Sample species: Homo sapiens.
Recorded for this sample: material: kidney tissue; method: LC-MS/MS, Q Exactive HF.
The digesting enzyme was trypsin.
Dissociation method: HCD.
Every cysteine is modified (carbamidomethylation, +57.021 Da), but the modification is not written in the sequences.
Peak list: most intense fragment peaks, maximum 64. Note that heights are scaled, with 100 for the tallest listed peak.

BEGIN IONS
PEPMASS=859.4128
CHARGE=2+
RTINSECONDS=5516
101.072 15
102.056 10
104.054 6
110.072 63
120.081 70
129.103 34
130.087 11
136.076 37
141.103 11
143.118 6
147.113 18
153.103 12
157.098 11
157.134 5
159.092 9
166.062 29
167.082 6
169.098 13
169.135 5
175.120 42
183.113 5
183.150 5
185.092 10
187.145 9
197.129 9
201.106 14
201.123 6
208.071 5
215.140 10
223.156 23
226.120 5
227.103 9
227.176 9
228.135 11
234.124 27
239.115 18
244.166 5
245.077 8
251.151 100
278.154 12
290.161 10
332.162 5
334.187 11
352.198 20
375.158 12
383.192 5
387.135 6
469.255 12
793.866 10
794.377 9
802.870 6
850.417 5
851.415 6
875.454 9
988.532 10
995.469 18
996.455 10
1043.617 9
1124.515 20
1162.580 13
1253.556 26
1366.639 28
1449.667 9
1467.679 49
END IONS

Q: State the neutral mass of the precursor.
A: 1716.811 Da, which is the difference m/z − 1.00728 multiplied by 2.

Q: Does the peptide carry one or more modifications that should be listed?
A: Nope.

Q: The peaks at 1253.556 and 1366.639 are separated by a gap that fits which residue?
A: The residue matching the gap of 113.083 is leucine or isoleucine (L/I), residue mass 113.084.

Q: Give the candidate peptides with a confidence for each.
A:
- LHTLEEFSYEFFR: confident

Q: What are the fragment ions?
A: immonium E (102.056) | immonium H (110.072) | immonium F (120.081) | immonium Y (136.076) | y1 (175.120) | internal TL-CO (187.145) | internal TL-H2O (197.129) | internal TL (215.140) | a2 (223.156) | internal HT (239.115) | b2 (251.151) | b3-H2O (334.187) | b3 (352.198) | y3 (469.255) | y12-H2O²⁺ (793.866) | y12²⁺ (802.870) | prec-H2O²⁺ (850.417) | y7 (995.469) | y8 (1124.515) | y9 (1253.556) | y10 (1366.639) | y11-H2O (1449.667) | y11 (1467.679)

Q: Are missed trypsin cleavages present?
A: None present.